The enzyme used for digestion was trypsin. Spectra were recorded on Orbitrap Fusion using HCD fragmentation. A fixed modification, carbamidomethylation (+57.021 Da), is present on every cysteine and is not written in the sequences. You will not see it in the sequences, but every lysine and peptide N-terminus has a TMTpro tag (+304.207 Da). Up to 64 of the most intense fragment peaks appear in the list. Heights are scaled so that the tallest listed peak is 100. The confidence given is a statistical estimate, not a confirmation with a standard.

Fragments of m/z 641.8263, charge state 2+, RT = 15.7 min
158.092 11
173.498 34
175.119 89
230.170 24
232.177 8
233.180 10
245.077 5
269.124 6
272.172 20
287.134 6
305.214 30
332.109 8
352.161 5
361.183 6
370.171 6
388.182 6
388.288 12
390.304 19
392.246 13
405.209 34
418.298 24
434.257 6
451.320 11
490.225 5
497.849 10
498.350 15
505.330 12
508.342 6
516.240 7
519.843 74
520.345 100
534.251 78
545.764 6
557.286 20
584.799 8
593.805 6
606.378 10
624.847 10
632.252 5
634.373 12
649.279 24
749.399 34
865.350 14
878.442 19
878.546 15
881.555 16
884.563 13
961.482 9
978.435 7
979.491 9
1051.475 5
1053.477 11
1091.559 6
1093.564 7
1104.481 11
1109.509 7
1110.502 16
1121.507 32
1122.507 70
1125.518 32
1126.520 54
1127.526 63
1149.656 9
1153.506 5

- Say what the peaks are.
  175.119: y1
405.209: y3
534.251: y4
649.279: y5
865.350: y7
418.298: b1
505.330: b2
634.373: b3
749.399: b4
878.442: b5
979.491: b6
158.092: y1-NH3
287.134: y2-NH3
388.182: y3-NH3
516.240: y4-H2O
632.252: y5-NH3
961.482: b6-H2O
390.304: a1
606.378: a3
332.109: internal SED
305.214: intact tag

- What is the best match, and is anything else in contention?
  ISEDETER
Conf.: 0.99

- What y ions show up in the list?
  y1, y3, y4, y5 and y7.

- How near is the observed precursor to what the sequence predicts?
  Compared with the calculated m/z (641.8259), the error amounts to +0.6 ppm.

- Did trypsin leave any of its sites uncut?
  No missed cleavages.